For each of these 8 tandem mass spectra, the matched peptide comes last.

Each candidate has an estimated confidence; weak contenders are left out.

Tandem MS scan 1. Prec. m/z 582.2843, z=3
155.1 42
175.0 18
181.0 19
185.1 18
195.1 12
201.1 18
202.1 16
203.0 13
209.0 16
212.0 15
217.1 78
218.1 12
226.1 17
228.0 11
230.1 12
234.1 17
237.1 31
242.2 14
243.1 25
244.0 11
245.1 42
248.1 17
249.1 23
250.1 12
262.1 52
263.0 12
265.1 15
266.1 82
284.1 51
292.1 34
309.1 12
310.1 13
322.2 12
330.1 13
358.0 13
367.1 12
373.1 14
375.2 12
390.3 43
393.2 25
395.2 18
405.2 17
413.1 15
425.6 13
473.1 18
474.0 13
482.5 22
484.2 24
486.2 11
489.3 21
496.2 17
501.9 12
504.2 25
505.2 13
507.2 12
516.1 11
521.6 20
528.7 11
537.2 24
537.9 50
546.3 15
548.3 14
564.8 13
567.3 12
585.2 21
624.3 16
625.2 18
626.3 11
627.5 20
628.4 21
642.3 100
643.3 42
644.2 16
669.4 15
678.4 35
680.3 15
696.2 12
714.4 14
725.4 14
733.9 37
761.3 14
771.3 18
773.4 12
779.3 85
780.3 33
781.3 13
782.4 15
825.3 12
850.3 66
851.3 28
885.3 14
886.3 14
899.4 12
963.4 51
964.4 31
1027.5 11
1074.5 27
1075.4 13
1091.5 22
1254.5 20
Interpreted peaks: 155.1 is y(1) +K(+8.01) | 284.1 is y(2) +E | 413.1 is y(3) +E | 484.2 is y(4) +A | 585.2 is y(5) +T | 642.3 is y(6) +G | 779.3 is y(7) +H | 390.3 is y(7) 2+ | 850.3 is y(8) +A | 425.6 is y(8) 2+ | 963.4 is y(9) +L | 482.5 is y(9) 2+ | 1091.5 is y(10) +Q | 546.3 is y(10) 2+ | 1254.5 is y(11) +Y | 678.4 is y(12) 2+ +T | 262.1 is b(2) +FN | 782.4 is b(6) | 266.1 is y(2)-H2O | 395.2 is y(3)-H2O | 245.1 is b(2)-NH3 | 373.1 is b(3)-NH3 | 643.3 is y(6) 13C | 780.3 is y(7) 13C | 851.3 is y(8) 13C | 964.4 is y(9) 13C
Call: FNQTYQLAHGTAEEK(+8.01) [99%]
Elemental formula: C70[13C]6H113N19[15N]2O26
Intensity explained: 43%
Taxon: Homo sapiens

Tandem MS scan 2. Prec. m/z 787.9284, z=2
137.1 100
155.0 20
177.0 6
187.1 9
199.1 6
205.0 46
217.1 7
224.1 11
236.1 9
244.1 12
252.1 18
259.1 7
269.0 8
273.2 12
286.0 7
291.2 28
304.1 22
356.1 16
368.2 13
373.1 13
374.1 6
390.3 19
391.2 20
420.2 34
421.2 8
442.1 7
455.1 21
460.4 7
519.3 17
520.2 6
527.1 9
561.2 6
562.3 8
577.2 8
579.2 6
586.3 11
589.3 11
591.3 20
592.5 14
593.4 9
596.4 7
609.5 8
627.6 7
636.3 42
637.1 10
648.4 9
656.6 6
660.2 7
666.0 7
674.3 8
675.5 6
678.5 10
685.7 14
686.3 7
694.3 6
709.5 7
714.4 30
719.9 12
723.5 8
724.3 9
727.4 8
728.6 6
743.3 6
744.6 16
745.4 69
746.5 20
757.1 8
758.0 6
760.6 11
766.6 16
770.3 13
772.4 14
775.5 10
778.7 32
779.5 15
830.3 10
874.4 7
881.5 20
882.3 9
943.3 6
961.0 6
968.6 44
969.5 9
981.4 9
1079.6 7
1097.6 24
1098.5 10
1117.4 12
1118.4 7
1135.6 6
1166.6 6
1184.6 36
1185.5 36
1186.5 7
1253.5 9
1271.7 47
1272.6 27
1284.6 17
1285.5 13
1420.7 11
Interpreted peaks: 155.0 is y(1) +K(+8.01) | 291.2 is y(2) +K(+8.01) | 390.3 is y(3) +V | 519.3 is y(4) +E | 648.4 is y(5) +E | 745.4 is y(6) +P | 881.5 is y(7) +K(+8.01) | 968.6 is y(8) +S | 1097.6 is y(9) +E | 1184.6 is y(10) +S | 1271.7 is y(11) +S | 636.3 is y(11) 2+ | 714.4 is y(13) 2+ +GV | 205.0 is b(2) +FG | 304.1 is b(3) +V | 391.2 is b(4) +S | 694.3 is b(7) +SES | 830.3 is b(8) +K(+8.01) | 1185.5 is b(11) +PEE | 1284.6 is b(12) +V | 1420.7 is b(13) +K(+8.01) | 137.1 is y(1)-H2O | 273.2 is y(2)-H2O | 727.4 is y(6)-H2O | 1079.6 is y(9)-H2O | 1166.6 is y(10)-H2O | 187.1 is b(2)-H2O | 286.0 is b(3)-H2O | 373.1 is b(4)-H2O | 177.0 is a(2) | 579.2 is a(6) | 778.7 is p-H2O 2+ | 520.2 is y(4) 13C | 746.5 is y(6) 13C | 882.3 is y(7) 13C | 969.5 is y(8) 13C | 1098.5 is y(9) 13C | 1186.5 is b(11) 13C | 1272.6 is y(11) 13C | 1285.5 is b(12) 13C
Call: FGVSSESK(+8.01)PEEVK(+8.01)K(+8.01) [99%]
Elemental formula: C50[13C]18H111N11[15N]6O24
Intensity explained: 59%
Taxon: Homo sapiens

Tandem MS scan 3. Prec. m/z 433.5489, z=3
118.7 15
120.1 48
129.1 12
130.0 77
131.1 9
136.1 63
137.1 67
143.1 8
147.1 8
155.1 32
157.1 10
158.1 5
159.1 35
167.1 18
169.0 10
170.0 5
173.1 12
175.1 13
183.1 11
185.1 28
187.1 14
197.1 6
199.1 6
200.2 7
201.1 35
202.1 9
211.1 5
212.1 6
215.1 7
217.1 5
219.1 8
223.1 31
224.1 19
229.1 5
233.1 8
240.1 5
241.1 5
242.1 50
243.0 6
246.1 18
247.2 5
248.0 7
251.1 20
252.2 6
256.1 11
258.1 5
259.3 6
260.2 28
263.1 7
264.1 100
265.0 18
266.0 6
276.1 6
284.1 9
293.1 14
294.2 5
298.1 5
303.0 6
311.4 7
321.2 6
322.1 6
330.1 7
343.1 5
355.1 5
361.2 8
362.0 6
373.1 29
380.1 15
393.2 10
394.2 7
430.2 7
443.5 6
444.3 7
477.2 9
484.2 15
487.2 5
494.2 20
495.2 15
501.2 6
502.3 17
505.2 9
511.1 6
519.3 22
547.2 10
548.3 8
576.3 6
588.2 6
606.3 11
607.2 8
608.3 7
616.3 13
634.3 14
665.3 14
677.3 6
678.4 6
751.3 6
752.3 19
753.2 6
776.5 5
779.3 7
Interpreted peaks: 155.1 is y(1) +K(+8.01) | 242.1 is y(2) +S | 373.1 is y(3) +M | 187.1 is y(3) 2+ | 502.3 is y(4) +E | 665.3 is y(5) +Y | 752.3 is y(6) +S | 264.1 is b(2) +R(+10.01)P | 361.2 is b(3) +P | 547.2 is b(4) +W | 634.3 is b(5) +S | 137.1 is y(1)-H2O | 355.1 is y(3)-H2O | 484.2 is y(4)-H2O | 246.1 is b(2)-H2O | 343.1 is b(3)-H2O | 616.3 is b(5)-H2O | 519.3 is a(4) | 136.1 is imm. Y | 159.1 is imm. W | 753.2 is y(6) 13C
Call: R(+10.01)PPWSYEMSK(+8.01) [99%]
Elemental formula: C46[13C]12H85N9[15N]6O16S
Intensity explained: 39%
Taxon: Homo sapiens

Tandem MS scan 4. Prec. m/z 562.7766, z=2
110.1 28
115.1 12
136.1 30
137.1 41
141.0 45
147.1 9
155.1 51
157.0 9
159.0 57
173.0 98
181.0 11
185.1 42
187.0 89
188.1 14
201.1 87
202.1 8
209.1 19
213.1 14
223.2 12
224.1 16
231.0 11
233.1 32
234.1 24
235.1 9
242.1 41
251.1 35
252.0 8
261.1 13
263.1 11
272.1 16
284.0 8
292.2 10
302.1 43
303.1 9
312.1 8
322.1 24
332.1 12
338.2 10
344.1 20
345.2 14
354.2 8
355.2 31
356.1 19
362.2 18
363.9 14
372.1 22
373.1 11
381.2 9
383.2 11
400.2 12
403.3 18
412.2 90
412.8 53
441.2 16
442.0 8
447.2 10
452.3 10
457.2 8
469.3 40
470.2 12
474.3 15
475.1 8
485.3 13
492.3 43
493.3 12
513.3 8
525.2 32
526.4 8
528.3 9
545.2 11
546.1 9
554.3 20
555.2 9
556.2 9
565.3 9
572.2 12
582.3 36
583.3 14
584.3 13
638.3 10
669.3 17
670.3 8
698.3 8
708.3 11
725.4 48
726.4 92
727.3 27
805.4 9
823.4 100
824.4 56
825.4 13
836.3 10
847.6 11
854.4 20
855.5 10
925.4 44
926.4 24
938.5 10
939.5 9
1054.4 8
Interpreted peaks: 155.1 is y(1) +K(+8.01) | 242.1 is y(2) +S | 355.2 is y(3) +L | 492.3 is y(4) +H | 726.4 is y(6) +YA | 363.9 is y(6) 2+ | 823.4 is y(7) +P | 412.2 is y(7) 2+ | 938.5 is y(8) +D | 187.0 is b(2) +AD | 302.1 is b(3) +D | 137.1 is y(1)-H2O | 224.1 is y(2)-H2O | 338.2 is y(3)-NH3 | 708.3 is y(6)-H2O | 284.0 is b(3)-H2O | 381.2 is b(4)-H2O | 159.0 is a(2) | 110.1 is imm. H | 136.1 is imm. Y | 493.3 is y(4) 13C | 727.3 is y(6) 13C | 824.4 is y(7) 13C
Call: ADDPYAHLSK(+8.01) [99%]
Elemental formula: C43[13C]6H73N11[15N]2O17
Intensity explained: 39%
Taxon: Homo sapiens

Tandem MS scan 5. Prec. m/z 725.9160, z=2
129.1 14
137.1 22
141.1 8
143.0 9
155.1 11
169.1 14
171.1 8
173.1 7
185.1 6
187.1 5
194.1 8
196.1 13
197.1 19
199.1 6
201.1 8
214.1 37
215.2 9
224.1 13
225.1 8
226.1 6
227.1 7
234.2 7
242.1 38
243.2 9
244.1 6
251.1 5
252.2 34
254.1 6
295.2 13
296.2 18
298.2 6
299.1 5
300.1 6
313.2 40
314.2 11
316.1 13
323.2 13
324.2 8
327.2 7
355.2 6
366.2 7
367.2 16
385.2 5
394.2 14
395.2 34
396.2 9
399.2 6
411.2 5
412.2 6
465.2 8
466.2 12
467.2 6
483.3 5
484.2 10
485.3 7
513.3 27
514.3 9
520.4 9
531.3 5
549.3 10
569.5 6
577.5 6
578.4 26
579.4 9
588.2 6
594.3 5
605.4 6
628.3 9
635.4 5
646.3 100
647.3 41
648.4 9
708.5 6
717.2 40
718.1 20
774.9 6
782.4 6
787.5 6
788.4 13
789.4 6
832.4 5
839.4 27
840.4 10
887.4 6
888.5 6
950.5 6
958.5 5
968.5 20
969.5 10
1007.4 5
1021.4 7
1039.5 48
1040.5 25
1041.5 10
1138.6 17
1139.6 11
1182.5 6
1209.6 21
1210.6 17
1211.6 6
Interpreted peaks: 155.1 is y(1) +K(+8.01) | 252.2 is y(2) +P | 323.2 is y(3) +A | 549.3 is y(5) +PE | 646.3 is y(6) +P | 782.4 is y(7) +K(+8.01) | 839.4 is y(8) +G | 968.5 is y(9) +E | 1039.5 is y(10) +A | 520.4 is y(10) 2+ | 1138.6 is y(11) +V | 1209.6 is y(12) +A | 605.4 is y(12) 2+ | 242.1 is b(2) +QL | 313.2 is b(3) +A | 412.2 is b(4) +V | 483.3 is b(5) +A | 137.1 is y(1)-H2O | 234.2 is y(2)-H2O | 531.3 is y(5)-H2O | 628.3 is y(6)-H2O | 950.5 is y(9)-H2O | 224.1 is b(2)-H2O | 295.2 is b(3)-H2O | 296.2 is b(3)-NH3 | 394.2 is b(4)-H2O | 395.2 is b(4)-NH3 | 465.2 is b(5)-H2O | 466.2 is b(5)-NH3 | 594.3 is b(6)-H2O | 787.5 is b(8)-H2O | 788.4 is b(8)-NH3 | 1182.5 is b(12)-NH3 | 214.1 is a(2) | 717.2 is p-H2O 2+ | 396.2 is b(4)-NH3 13C | 647.3 is y(6) 13C | 789.4 is b(8)-NH3 13C | 840.4 is y(8) 13C | 969.5 is y(9) 13C | 1040.5 is y(10) 13C | 1139.6 is y(11) 13C | 1210.6 is y(12) 13C
Call: QLAVAEGK(+8.01)PPEAPK(+8.01) [99%]
Elemental formula: C52[13C]12H107N13[15N]4O20
Intensity explained: 62%
Taxon: Homo sapiens

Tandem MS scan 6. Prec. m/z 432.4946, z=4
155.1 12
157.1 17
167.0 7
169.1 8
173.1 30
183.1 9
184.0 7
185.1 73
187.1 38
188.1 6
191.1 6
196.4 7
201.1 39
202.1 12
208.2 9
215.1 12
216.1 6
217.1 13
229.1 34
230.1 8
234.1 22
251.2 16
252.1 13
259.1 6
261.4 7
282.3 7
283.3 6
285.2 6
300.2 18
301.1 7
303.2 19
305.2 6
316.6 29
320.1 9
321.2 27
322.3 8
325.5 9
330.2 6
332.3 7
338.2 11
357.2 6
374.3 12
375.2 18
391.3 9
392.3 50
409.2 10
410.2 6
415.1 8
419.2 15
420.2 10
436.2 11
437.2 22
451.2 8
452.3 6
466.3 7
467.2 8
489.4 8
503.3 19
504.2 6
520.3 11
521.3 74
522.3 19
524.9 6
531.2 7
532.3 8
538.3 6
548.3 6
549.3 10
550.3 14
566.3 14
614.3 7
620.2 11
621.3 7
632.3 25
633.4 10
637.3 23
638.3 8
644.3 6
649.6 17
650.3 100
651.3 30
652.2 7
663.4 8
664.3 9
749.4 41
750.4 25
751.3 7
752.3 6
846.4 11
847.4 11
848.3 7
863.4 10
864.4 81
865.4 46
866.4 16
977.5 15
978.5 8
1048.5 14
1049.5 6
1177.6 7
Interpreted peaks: 185.1 is y(1) +R(+10.01) | 321.2 is y(2) +K(+8.01) | 392.3 is y(3) +A | 521.3 is y(4) +E | 650.3 is y(5) +E | 749.4 is y(6) +V | 864.4 is y(7) +D | 977.5 is y(8) +I | 489.4 is y(8) 2+ | 1048.5 is y(9) +A | 524.9 is y(9) 2+ | 1177.6 is y(10) +E | 201.1 is b(2) +LS | 451.2 is b(4) +NK(+8.01) | 550.3 is b(5) +V | 863.4 is b(8) +EAI | 167.0 is y(1)-H2O | 303.2 is y(2)-H2O | 374.3 is y(3)-H2O | 503.3 is y(4)-H2O | 632.3 is y(5)-H2O | 183.1 is b(2)-H2O | 532.3 is b(5)-H2O | 173.1 is a(2) | 375.2 is y(3)-NH3 or y(6) 2+ | 522.3 is y(4) 13C | 651.3 is y(5) 13C | 865.4 is y(7) 13C | 1049.5 is y(9) 13C
Call: LSNK(+8.01)VEAIDVEEAK(+8.01)R(+10.01) [99%]
Elemental formula: C54[13C]18H125N13[15N]8O26
Intensity explained: 52%
Taxon: Homo sapiens

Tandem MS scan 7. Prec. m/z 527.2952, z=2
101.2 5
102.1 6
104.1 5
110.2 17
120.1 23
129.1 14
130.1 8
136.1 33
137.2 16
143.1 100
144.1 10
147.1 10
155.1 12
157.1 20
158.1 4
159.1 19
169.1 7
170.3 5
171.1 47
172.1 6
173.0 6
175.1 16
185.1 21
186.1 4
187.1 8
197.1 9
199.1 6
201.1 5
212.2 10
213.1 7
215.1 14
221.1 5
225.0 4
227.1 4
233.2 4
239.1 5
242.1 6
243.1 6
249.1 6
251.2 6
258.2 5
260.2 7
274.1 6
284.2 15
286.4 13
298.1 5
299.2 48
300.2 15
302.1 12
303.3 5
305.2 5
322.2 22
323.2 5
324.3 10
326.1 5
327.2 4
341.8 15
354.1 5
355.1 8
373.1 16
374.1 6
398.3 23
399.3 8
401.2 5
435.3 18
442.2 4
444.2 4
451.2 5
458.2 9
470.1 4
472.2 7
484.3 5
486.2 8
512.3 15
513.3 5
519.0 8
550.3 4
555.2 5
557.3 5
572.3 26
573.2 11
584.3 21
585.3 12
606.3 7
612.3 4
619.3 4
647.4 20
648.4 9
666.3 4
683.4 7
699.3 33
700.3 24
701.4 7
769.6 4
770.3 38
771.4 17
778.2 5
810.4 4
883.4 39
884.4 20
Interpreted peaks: 155.1 is y(1) +K(+8.01) | 212.2 is y(2) +G | 299.2 is y(3) +S | 398.3 is y(4) +V | 584.3 is y(5) +W | 699.3 is y(6) +D | 770.3 is y(7) +A | 883.4 is y(8) +L | 171.1 is b(2) +AV | 284.2 is b(3) +L | 355.1 is b(4) +A | 143.1 is a(2) | 159.1 is imm. W | 399.3 is y(4) 13C | 771.4 is y(7) 13C | 884.4 is y(8) 13C
Call: AVLADWVSGK(+8.01) [99%]
Elemental formula: C42[13C]6H76N10[15N]2O14
Intensity explained: 38%
Taxon: Homo sapiens

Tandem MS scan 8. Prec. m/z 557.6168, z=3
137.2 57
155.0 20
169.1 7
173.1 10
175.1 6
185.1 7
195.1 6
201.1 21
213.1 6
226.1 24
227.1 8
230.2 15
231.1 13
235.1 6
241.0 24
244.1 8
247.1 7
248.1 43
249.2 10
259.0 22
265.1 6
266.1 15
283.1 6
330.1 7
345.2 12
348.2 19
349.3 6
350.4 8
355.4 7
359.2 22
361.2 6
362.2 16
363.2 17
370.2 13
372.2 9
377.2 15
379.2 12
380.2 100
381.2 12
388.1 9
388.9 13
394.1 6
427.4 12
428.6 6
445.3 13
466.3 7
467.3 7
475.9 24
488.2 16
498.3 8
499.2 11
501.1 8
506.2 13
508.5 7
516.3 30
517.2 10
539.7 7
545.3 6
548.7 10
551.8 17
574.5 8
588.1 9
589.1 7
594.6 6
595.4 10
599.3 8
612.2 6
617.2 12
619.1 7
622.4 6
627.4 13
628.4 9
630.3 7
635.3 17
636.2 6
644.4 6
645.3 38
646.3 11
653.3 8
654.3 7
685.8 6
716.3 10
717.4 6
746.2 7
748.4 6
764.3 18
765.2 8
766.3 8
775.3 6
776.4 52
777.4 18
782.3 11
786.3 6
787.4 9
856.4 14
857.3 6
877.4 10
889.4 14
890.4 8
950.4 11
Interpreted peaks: 155.0 is y(1) +K(+8.01) | 283.1 is y(2) +Q | 380.2 is y(3) +P | 516.3 is y(4) +K(+8.01) | 645.3 is y(5) +E | 776.4 is y(6) +M | 388.9 is y(6) 2+ | 889.4 is y(7) +L | 445.3 is y(7) 2+ | 574.5 is y(9) 2+ +EE | 266.1 is b(2) +EK(+8.01) | 653.3 is b(5) +EEE | 782.3 is b(6) +E | 137.2 is y(1)-H2O | 265.1 is y(2)-H2O | 362.2 is y(3)-H2O | 363.2 is y(3)-NH3 | 498.3 is y(4)-H2O | 248.1 is b(2)-H2O | 377.2 is b(3)-H2O | 506.2 is b(4)-H2O | 764.3 is b(6)-H2O | 877.4 is b(7)-H2O | 551.8 is p-H2O 3+ | 381.2 is y(3) 13C | 517.2 is y(4) 13C | 765.2 is b(6)-H2O 13C | 777.4 is y(6) 13C | 890.4 is y(7) 13C
Call: EK(+8.01)EEEELMEK(+8.01)PQK(+8.01) [99%]
Elemental formula: C51[13C]18H115N11[15N]6O27S
Intensity explained: 46%
Taxon: Homo sapiens

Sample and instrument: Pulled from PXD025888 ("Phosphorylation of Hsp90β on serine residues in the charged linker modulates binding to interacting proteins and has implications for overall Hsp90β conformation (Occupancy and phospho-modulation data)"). The biological material was derived from Homo sapiens. Hsp90β immunopurified, SDS-PAGE, trypsin/LysC digestion, SILAC heavy reference mixed 1:1; or miST digestion with TiO2 phosphopeptide enrichment. Orbitrap Fusion, nanoLC C18, PRM or DDA. The data come from Orbitrap Fusion. MS2 resolution: low (0.5 m/z tolerance).